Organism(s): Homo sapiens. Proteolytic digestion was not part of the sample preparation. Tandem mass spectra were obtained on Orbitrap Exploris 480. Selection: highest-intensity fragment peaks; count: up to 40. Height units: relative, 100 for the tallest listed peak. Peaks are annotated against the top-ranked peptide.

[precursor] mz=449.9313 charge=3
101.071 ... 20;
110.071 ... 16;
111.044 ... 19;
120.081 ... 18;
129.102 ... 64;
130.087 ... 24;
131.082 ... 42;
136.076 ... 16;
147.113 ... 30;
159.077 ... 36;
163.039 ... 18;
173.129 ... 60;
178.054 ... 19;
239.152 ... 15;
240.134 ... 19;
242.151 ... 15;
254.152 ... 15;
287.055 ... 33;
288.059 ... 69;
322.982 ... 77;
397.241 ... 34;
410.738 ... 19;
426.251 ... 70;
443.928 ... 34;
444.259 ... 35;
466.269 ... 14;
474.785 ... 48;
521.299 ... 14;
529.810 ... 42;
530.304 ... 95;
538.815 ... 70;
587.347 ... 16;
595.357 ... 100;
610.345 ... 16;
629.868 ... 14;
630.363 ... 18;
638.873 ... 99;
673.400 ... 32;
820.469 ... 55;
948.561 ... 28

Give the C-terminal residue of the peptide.
K, lysine.

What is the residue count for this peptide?
12 residues in total.

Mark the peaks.
147.113 = y1 +K, 673.400 = y6, 820.469 = y7 +F, 410.738 = y7++, 948.561 = y8 +K, 474.785 = y8++, 538.815 = y9++ +Q, 595.357 = y10++ +I, 397.241 = y10+++, 638.873 = y11++ +S, 426.251 = y11+++, 159.077 = b2 +AS, 129.102 = y1-H2O, 130.087 = y1-NH3, 466.269 = y8-NH3++, 529.810 = y9-H2O++, 530.304 = y9-NH3++, 629.868 = y11-H2O++, 630.363 = y11-NH3++, 254.152 = b3-H2O, 131.082 = a2, 443.928 = parent-H2O+++, 444.259 = parent-NH3+++, 242.151 = int. IQ, 101.071 = Imm-Q, 120.081 = Imm-F

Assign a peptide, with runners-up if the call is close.
ASIQKFGERALK
Reliability: confident